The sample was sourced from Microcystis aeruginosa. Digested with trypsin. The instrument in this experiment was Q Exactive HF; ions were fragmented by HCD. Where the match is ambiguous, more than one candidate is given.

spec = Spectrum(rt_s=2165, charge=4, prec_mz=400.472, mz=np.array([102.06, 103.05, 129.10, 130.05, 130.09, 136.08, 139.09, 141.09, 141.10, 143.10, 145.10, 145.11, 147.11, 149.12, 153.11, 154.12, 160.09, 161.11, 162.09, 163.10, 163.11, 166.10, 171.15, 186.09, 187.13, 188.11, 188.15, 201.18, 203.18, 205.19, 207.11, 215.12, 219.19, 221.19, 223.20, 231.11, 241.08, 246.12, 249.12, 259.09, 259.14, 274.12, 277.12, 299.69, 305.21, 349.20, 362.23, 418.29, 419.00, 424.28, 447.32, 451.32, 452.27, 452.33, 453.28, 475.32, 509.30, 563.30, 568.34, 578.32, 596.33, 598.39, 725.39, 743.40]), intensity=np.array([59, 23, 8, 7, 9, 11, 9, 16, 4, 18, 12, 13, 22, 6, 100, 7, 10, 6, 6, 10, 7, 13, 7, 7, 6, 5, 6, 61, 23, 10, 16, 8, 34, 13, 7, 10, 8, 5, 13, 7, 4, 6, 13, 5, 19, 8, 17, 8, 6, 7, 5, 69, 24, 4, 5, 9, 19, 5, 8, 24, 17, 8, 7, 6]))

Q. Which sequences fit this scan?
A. (itraq8)-FGSFEEFK(itraq8)
Confidence: 99%
Competing matches: none close

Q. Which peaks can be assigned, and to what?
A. 102.06: imm. E | 299.69: y2++ | 305.21: intact tag | 424.28: a1 | 451.32: y1 | 509.30: b2 | 568.34: a3 | 578.32: b3-H2O | 596.33: b3 | 598.39: y2 | 725.39: b4-H2O | 743.40: b4

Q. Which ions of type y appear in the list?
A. y1 and y2.

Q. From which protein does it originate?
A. Superoxide dismutase (sodB, B0JVI0), residues 86 to 93.

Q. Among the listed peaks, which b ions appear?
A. b2, b3 and b4.

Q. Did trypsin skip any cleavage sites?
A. No site was missed.